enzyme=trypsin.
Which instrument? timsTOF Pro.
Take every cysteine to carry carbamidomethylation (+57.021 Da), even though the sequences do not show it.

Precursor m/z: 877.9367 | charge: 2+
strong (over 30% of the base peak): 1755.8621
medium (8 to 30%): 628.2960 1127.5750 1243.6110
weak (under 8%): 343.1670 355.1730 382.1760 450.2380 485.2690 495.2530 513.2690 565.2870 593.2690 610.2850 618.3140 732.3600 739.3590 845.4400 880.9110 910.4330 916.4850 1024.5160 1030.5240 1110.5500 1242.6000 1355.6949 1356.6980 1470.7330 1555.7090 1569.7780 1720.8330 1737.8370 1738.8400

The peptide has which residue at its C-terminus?
Lysine, K.

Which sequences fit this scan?
EGVNLDPNAINNDIEK [99%]

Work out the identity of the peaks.
382.18 = b(4)-H2O; 450.24 = y(8)-NH3 2+; 495.25 = b(5)-H2O; 513.27 = b(5); 610.29 = b(6)-H2O; 618.31 = y(5); 628.30 = b(6); 732.36 = y(6); 845.44 = y(7); 910.43 = b(9); 916.49 = y(8); 1030.52 = y(9); 1110.55 = y(10)-NH3; 1127.58 = y(10); 1242.60 = y(11); 1355.69 = y(12); 1356.70 = y(12) 13C

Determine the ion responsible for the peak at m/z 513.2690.
You are looking at b(5) at m/z 513.2690, which corresponds to the first 5 residues (EGVNL), charge 1+.

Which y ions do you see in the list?
y5, y6, y7, y8, y9, y10, y11 and y12.

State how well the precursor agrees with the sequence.
Theory gives m/z 877.9314; the error is then +6.0 ppm.